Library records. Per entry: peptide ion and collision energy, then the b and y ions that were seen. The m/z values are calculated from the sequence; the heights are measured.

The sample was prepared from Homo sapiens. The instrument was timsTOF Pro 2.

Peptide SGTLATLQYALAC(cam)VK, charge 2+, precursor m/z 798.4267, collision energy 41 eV
1237.661 = 100 "y11"
661.370 = 88 "y6"
1065.576 = 84 "y9"
359.193 = 69 "b4"
952.492 = 61 "y8"
824.433 = 60 "y7"
772.420 = 56 "b8"
1166.624 = 45 "y10"

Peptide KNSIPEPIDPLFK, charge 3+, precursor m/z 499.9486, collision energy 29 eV
669.357 = 100 "b6"
294.181 = 50 "y2"
415.245 = 47 "y7(2+)"
330.177 = 45 "b3"
540.314 = 45 "b5"
619.345 = 43 "y5"
504.318 = 41 "y4"
407.265 = 40 "y3"
829.482 = 38 "y7"
732.429 = 38 "y6"
443.261 = 31 "b4"
243.145 = 20 "b2"

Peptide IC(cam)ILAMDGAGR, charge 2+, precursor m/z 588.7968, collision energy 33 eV
387.206 = 100 "b3"
677.304 = 99 "y7"
903.472 = 88 "y9"
790.388 = 85 "y8"
475.226 = 81 "y5"
606.266 = 74 "y6"
571.327 = 59 "b5"
1063.502 = 34 "y10"
274.122 = 31 "b2"
360.199 = 20 "y4"

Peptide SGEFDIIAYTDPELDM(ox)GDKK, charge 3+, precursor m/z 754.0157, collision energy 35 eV
524.753 = 100 "y9(2+)"
632.790 = 99 "y11(2+)"
749.840 = 90 "y13(2+)"
649.283 = 88 "b6"
806.382 = 70 "y14(2+)"
274.103 = 59 "b3"
536.199 = 41 "b5"
822.403 = 14 "y7"

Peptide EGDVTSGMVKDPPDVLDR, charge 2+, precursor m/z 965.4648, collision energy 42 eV
811.431 = 100 "y7"
1119.499 = 65 "b11"
502.298 = 60 "y4"
876.377 = 60 "b9"
926.458 = 58 "y8"
1054.553 = 54 "y9"

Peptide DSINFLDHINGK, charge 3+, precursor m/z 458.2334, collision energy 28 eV
204.134 = 100 "y2"
683.347 = 72 "y6"
529.275 = 67 "y9(2+)"
472.253 = 60 "y8(2+)"
318.177 = 57 "y3"
568.320 = 45 "y5"
585.817 = 41 "y10(2+)"
796.431 = 40 "y7"
690.346 = 38 "b6"
431.261 = 33 "y4"
943.500 = 26 "y8"
1057.542 = 24 "y9"

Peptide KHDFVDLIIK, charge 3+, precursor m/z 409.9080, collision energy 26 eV
381.188 = 100 "b3"
260.197 = 80 "y2"
266.161 = 71 "b2"
486.365 = 56 "y4"
373.281 = 55 "y3"
742.352 = 55 "b6"
627.325 = 52 "b5"
700.460 = 52 "y6"
601.392 = 40 "y5"
528.257 = 33 "b4"
855.436 = 29 "b7"

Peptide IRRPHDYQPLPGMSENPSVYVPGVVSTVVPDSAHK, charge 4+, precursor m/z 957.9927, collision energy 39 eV
753.389 = 100 "y7"
654.321 = 84 "y6"
1219.108 = 58 "b21(2+)"
520.772 = 46 "y10(2+)"
355.209 = 45 "y3"
1040.537 = 41 "y10"
696.878 = 39 "y14(2+)"
570.306 = 36 "y11(2+)"
1026.542 = 33 "y20(2+)"
953.505 = 32 "y9"
388.220 = 32 "b6(2+)"
781.406 = 32 "b13(2+)"
852.457 = 30 "y8"
827.944 = 30 "y16(2+)"
1038.508 = 29 "b18(2+)"
1395.213 = 28 "b25(2+)"
1169.573 = 27 "b20(2+)"
557.268 = 27 "y5"
1139.605 = 26 "y11"
533.781 = 26 "b8(2+)"
889.444 = 24 "b15(2+)"
1296.145 = 24 "b23(2+)"
1392.748 = 24 "y14"
477.256 = 23 "y9(2+)"
284.172 = 23 "y2"
638.849 = 23 "b10(2+)"
1345.679 = 21 "b24(2+)"
442.241 = 21 "y4"
1295.695 = 14 "y13"
746.412 = 10 "y15(2+)"
1088.042 = 8 "b19(2+)"
1491.817 = 8 "y15"
946.465 = 7 "b16(2+)"

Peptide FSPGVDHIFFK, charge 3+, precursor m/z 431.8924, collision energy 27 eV
441.250 = 100 "y3"
554.334 = 74 "y4"
389.182 = 61 "b4"
530.285 = 59 "y9(2+)"
691.393 = 58 "y5"
481.758 = 50 "y8(2+)"
905.488 = 41 "y7"
453.248 = 37 "y7(2+)"
962.509 = 37 "y8"
806.420 = 31 "y6"
1000.489 = 27 "b9"
853.420 = 25 "b8"

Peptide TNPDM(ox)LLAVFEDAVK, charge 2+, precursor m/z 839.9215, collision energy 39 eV
688.297 = 100 "b6"
317.218 = 90 "y3"
428.178 = 90 "b4"
807.425 = 79 "y7"
708.356 = 76 "y6"
801.381 = 68 "b7"
991.546 = 66 "y9"
561.288 = 53 "y5"
878.462 = 52 "y8"
1104.630 = 48 "y10"
971.487 = 48 "b9"
575.213 = 45 "b5"
872.418 = 38 "b8"
1251.665 = 13 "y11"

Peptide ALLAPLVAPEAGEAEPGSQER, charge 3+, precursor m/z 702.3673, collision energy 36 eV
337.167 = 100 "y6(2+)"
304.162 = 68 "y2"
868.926 = 59 "y17(2+)"
714.323 = 57 "y14(2+)"
749.492 = 48 "b8"
576.274 = 47 "y5"
802.369 = 42 "y7"
1356.603 = 36 "y13"
1130.507 = 27 "y11"
673.326 = 19 "y6"
763.858 = 4 "y15(2+)"

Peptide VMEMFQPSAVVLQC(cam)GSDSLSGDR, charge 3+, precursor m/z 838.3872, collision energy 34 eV
893.396 = 100 "y9"
782.375 = 51 "y15(2+)"
347.167 = 45 "y3"
634.315 = 44 "y6"
874.418 = 41 "y17(2+)"
638.268 = 39 "b5"
647.788 = 38 "y12(2+)"
360.159 = 35 "b3"
766.326 = 35 "b6"
1219.585 = 34 "b11"
547.283 = 33 "y5"
1181.485 = 32 "y11"
527.217 = 31 "y10(2+)"
591.246 = 30 "y11(2+)"
938.447 = 29 "y18(2+)"
434.199 = 27 "y4"
1053.427 = 27 "y10"
749.342 = 27 "y7"
1294.569 = 25 "y12"
1120.517 = 21 "b10"
1207.543 = 20 "y22(2+)"
491.199 = 17 "b4"
1460.728 = 16 "b13"
1332.669 = 13 "b12"
836.374 = 12 "y8"
746.857 = 11 "y14(2+)"
1021.448 = 9 "b9"

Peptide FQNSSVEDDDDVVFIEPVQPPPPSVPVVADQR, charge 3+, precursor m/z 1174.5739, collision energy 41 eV
679.875 = 100 "y13(2+)"
906.486 = 60 "y17(2+)"
663.310 = 52 "b6"
1036.562 = 52 "y19(2+)"
841.965 = 49 "y16(2+)"
489.242 = 46 "y4"
1358.743 = 46 "y13"
784.431 = 42 "y7"
1261.690 = 41 "y12"
1022.406 = 36 "b9"
792.352 = 33 "b7"